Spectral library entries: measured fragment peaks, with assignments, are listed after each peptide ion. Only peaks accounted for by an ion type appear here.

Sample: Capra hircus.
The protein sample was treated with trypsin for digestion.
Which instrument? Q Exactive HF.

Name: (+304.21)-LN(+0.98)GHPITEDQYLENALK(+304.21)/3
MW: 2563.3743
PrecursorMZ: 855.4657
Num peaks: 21
110.0714 34 immonium H
136.0758 40 immonium Y
305.2077 31 intact tag
364.2039 50 b4++
418.2928 42 b1
451.3146 79 y1
469.2719 18 b6++
510.7880 20 b7-H2O++
519.7998 18 b7++
533.3171 69 b2
564.3967 36 y2
573.3201 55 b3-NH3
584.3121 15 b8++
590.3404 38 b3
635.4277 15 y3
641.8329 51 b9++
699.4054 29 a4
705.8605 37 b10++
727.3973 100 b4
749.4777 25 y4
878.5245 17 y5
Probability: 99%

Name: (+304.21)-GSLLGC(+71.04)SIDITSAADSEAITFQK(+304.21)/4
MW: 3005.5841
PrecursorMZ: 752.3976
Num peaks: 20
173.1289 13 internal SL-CO
201.1241 30 internal SL
229.1188 16 internal ID
362.2273 12 b1
403.1465 12 internal ADSE
449.2621 22 b2
451.3138 68 y1
534.3462 15 a3
562.3466 100 b3
579.3752 22 y2
675.4300 57 b4
726.4387 27 y3
732.4527 42 b5
827.4883 48 y4
878.4985 12 a6
906.4941 21 b6
940.5768 14 y5
975.5191 25 b7-H2O
993.5233 20 b7
1221.6465 35 b9
Probability: 90%